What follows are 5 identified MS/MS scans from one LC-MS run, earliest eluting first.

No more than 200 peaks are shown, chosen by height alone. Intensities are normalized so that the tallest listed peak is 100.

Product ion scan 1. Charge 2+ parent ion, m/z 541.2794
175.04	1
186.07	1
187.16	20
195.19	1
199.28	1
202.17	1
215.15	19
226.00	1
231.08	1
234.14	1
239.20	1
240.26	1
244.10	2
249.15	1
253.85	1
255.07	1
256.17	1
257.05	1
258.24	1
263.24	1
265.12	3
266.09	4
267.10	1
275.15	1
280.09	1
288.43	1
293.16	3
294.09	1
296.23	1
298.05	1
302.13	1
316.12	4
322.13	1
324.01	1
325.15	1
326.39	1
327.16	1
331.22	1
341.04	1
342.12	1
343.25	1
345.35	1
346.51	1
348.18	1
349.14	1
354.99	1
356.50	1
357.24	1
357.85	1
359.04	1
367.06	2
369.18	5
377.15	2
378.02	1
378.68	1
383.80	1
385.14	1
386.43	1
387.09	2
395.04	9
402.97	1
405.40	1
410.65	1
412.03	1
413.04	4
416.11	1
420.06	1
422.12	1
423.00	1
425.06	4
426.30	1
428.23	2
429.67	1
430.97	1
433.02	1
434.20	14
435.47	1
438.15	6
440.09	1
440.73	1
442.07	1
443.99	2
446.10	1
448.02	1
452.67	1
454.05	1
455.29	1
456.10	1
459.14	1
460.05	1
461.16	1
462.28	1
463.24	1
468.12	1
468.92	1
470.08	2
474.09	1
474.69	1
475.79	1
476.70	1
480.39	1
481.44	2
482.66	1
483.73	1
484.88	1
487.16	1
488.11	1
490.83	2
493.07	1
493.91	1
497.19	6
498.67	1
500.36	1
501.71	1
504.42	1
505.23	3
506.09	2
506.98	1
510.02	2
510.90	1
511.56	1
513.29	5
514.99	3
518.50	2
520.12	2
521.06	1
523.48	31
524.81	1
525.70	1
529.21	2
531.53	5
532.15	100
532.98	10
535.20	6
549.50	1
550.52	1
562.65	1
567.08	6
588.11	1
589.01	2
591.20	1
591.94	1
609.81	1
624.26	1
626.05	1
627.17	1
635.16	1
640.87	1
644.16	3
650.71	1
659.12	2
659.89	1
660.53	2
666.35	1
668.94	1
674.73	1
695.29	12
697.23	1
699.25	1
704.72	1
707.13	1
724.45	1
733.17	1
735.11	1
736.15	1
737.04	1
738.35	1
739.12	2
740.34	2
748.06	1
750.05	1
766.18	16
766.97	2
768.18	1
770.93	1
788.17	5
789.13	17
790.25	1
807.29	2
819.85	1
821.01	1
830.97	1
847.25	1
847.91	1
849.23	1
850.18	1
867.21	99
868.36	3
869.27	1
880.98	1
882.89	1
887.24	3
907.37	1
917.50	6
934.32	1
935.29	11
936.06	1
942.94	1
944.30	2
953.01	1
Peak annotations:
y3: 438.15
y4: 567.08
y5: 695.29
y6: 766.18
y7: 867.21
y7^2: 434.20
b2: 215.15
b3: 316.12
b4: 387.09
b5: 514.99
b6: 644.16
b8: 935.29
b4-18: 369.18
b5-18: 497.19
b7-18: 789.13
b8-18: 917.50
a2: 187.16
precursor-18^2: 532.15
b7-18 13C: 790.25
y7 13C: 868.36
Proposed sequence: TLTAQEYQK
Certainty: 99%
Competing matches: none
Precursor error: -0.8 ppm
Order not fixed by the main ion series: T1-L2, Y7-Q8

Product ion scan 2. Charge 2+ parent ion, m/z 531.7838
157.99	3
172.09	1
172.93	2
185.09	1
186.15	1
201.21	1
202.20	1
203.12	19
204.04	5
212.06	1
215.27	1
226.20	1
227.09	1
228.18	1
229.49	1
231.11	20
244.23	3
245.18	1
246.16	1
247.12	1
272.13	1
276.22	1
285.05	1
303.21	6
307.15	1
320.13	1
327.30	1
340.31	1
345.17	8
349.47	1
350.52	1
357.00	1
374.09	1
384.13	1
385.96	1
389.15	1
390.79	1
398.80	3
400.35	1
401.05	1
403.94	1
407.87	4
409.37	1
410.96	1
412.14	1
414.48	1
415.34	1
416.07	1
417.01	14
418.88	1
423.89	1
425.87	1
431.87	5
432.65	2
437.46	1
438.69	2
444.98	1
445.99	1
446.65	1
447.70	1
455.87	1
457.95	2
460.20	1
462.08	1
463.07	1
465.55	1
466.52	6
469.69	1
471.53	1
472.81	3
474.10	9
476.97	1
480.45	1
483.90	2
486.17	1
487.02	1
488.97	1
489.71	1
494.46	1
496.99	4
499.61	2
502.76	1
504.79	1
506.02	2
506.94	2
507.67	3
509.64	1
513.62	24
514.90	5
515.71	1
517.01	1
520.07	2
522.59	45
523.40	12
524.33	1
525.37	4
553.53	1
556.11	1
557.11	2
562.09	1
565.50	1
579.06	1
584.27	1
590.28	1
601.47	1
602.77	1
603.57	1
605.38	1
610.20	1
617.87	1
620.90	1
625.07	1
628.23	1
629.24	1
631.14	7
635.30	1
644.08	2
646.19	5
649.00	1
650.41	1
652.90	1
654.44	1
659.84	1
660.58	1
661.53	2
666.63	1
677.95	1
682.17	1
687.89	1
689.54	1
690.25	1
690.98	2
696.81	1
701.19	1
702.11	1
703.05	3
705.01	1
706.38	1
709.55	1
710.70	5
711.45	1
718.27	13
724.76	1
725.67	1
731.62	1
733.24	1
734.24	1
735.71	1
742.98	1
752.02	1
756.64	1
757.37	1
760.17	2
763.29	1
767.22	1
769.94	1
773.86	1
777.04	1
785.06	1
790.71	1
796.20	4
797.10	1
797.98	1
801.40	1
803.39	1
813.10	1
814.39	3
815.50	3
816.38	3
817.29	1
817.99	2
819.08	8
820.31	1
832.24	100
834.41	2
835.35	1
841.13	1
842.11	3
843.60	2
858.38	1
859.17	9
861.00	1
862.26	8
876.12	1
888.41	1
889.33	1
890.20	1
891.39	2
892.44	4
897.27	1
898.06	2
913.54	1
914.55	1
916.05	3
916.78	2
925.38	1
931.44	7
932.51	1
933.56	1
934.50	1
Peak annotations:
y3: 303.21
y4: 417.01
y6: 631.14
y7: 718.27
y8: 832.24
y9: 931.44
b2: 231.11
b3: 345.17
b6: 646.19
b7: 760.17
b8: 859.17
y8-18: 814.39
a2: 203.12
precursor-18^2: 522.59
y9 13C: 932.51
Proposed sequence: MVNSTLNVGK
Certainty: 99%
Competing matches: none
Precursor error: -0.8 ppm
Order not fixed by the main ion series: T5-L6, G9-K10

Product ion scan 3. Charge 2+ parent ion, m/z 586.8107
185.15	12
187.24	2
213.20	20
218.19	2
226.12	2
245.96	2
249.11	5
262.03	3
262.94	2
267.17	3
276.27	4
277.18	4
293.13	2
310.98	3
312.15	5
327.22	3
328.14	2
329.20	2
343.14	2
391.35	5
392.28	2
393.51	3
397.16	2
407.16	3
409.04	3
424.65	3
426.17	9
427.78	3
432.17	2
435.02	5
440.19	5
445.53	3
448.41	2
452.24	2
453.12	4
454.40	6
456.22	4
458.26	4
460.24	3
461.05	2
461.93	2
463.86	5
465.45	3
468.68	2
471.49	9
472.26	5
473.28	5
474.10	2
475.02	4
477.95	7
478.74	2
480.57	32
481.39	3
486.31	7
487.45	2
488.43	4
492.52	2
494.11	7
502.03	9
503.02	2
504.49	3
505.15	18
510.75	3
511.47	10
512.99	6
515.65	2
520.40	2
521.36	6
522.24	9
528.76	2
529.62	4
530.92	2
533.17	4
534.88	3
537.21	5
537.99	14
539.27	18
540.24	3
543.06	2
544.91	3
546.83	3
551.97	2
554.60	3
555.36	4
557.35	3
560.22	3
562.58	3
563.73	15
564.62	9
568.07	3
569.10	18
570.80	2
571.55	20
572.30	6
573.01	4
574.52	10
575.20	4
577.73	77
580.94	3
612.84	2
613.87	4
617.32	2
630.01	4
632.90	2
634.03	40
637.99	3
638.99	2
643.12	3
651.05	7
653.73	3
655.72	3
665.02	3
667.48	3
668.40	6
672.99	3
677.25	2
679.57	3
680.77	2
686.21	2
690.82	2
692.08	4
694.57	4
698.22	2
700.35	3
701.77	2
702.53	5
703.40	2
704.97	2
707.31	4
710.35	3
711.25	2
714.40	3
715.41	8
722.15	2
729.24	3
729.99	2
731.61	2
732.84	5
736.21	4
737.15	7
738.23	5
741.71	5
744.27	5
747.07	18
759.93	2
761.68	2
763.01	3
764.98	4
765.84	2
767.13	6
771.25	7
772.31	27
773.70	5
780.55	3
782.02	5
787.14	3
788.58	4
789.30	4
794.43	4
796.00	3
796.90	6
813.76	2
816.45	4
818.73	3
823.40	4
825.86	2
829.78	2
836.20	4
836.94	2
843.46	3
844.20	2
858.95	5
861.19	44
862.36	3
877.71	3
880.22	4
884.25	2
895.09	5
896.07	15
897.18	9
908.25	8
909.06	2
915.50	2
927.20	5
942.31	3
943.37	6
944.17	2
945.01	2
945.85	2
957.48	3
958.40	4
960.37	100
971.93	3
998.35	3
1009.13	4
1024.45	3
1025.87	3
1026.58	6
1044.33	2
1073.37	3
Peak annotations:
y4: 505.15
y5: 634.03
y6: 747.07
y7: 861.19
y8: 960.37
y8^2: 480.57
b2: 213.20
b3: 312.15
b4: 426.17
b5: 539.27
b6: 668.40
b5-17: 522.24
a2: 185.15
precursor-18^2: 577.73
b5 13C: 540.24
y7 13C: 862.36
Proposed sequence: VIVNLENDEK
Certainty: 99%
Competing matches: none
Precursor error: -1.4 ppm
Order not fixed by the main ion series: V1-I2, N7-K10

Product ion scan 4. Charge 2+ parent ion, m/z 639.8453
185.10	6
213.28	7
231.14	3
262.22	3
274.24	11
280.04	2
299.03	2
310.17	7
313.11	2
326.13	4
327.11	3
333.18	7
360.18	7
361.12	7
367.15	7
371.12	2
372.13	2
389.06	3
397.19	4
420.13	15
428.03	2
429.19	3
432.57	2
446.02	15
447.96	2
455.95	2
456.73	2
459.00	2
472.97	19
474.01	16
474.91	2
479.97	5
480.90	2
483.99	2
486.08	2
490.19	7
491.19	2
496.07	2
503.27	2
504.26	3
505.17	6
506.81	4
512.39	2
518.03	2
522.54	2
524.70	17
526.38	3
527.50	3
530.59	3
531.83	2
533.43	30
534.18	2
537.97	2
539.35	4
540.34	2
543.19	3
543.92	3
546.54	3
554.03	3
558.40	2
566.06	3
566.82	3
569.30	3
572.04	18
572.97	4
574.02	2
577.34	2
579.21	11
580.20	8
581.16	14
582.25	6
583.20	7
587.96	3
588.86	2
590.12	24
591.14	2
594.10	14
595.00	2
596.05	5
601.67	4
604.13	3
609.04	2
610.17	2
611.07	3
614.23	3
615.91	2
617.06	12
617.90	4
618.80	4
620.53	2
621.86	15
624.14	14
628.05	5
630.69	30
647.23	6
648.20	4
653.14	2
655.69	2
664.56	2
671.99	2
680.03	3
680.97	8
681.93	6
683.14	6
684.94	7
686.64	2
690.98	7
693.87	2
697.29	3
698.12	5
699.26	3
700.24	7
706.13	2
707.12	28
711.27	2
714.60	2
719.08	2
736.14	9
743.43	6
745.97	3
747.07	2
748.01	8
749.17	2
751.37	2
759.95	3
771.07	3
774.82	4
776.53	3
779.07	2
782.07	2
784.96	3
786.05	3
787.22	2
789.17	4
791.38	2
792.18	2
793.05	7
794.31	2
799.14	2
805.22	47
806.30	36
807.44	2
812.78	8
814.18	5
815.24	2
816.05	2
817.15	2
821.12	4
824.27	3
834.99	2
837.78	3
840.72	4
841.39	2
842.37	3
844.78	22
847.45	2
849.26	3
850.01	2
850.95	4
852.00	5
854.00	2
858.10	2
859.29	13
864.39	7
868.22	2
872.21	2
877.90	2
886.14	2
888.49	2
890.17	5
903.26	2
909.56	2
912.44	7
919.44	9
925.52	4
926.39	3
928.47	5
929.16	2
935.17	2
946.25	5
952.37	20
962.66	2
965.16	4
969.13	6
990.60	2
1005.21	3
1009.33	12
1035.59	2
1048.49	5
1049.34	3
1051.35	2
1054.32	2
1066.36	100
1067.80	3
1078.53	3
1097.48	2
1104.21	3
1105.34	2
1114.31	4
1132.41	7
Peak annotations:
y3: 420.13
y5: 647.23
y7: 805.22
y8: 952.37
y9: 1009.33
y10: 1066.36
y10^2: 533.43
y11^2: 590.12
b9: 859.29
b10: 946.25
b11: 1132.41
y10-18^2: 524.70
y11-18^2: 581.16
a4: 299.03
precursor-18^2: 630.69
Proposed sequence: VLGGFGTNLSWK
Certainty: 99%
Competing matches: none
Precursor error: -0.6 ppm
Order not fixed by the main ion series: G6-T7, N8-L9

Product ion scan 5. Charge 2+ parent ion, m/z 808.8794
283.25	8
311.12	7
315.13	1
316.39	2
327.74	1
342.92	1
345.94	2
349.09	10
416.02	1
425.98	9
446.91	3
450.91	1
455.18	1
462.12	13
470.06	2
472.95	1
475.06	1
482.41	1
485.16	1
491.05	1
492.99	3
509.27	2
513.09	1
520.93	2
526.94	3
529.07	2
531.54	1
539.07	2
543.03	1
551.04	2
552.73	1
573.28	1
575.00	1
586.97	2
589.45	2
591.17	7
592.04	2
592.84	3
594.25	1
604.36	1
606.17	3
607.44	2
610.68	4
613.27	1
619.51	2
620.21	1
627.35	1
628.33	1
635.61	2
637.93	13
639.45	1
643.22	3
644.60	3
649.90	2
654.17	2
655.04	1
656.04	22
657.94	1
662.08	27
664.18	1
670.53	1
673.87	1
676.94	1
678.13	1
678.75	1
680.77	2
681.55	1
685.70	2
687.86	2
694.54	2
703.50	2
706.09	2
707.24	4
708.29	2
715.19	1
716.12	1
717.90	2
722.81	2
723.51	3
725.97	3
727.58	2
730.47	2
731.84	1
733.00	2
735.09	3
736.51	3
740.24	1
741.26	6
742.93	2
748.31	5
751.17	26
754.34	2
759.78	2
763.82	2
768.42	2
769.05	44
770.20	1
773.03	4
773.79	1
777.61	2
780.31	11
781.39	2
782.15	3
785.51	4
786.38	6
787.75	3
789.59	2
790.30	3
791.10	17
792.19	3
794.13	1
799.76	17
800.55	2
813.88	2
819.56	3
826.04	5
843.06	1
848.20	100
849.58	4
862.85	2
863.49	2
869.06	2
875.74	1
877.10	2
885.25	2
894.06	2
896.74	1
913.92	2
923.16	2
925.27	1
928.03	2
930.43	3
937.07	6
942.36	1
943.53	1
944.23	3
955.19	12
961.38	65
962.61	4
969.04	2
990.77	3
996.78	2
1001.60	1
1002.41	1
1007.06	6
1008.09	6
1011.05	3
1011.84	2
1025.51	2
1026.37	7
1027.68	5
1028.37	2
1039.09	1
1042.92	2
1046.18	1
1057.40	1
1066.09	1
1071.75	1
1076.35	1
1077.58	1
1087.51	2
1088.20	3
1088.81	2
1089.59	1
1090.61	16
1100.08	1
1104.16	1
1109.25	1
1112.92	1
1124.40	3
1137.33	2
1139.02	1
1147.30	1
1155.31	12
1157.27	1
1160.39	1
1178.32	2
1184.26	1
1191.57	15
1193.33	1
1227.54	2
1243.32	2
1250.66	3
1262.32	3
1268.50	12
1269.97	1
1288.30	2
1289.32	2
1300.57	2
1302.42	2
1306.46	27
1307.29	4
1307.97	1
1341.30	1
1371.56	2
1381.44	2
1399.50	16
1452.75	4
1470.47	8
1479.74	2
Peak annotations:
y3: 349.09
y4: 462.12
y5: 591.17
y6: 662.08
y7: 791.10
y8: 848.20
y9: 961.38
y10: 1090.61
y11: 1191.57
y12: 1306.46
b2: 311.12
b3: 425.98
b4: 526.94
b5: 656.04
b6: 769.05
b8: 955.19
b9: 1026.37
b10: 1155.31
b11: 1268.50
b12: 1399.50
b13: 1470.47
y9-17: 944.23
b5-18: 637.93
b6-18: 751.17
b10-18: 1137.33
a6: 741.26
precursor-18^2: 799.76
y5 13C: 592.04
b6 13C: 770.20
y7 13C: 792.19
y12 13C: 1307.29
Proposed sequence: FYDTELGEAELMAK
Certainty: 99%
Competing matches: none
Precursor error: +0.2 ppm
Order not fixed by the main ion series: F1-Y2

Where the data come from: Proteins were subjected to digestion with trypsin. Tandem mass spectra were obtained on Orbitrap Fusion Lumos by means of CID fragmentation. Fragments were measured at unit resolution, so match them within 0.5 m/z.